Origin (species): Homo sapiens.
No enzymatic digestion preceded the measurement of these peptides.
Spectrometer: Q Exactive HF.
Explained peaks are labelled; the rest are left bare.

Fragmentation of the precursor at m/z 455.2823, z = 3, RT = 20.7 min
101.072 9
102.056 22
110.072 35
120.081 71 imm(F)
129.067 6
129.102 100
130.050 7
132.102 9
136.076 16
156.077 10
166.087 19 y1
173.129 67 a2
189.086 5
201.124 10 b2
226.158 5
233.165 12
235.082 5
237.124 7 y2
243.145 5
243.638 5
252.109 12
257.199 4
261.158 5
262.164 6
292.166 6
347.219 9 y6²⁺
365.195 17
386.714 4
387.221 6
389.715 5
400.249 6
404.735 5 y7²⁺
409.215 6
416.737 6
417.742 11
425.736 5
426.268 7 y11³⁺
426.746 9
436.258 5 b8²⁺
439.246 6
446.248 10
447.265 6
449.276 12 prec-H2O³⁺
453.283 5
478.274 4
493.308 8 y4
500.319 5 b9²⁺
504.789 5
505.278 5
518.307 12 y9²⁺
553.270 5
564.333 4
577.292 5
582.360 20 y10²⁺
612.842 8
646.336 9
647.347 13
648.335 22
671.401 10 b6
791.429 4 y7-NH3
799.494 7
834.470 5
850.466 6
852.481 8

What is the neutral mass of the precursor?
1362.825 Da = 3 × (m/z − 1.00728).

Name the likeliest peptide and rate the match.
SLKKVDSLKKAF (prob. 99%)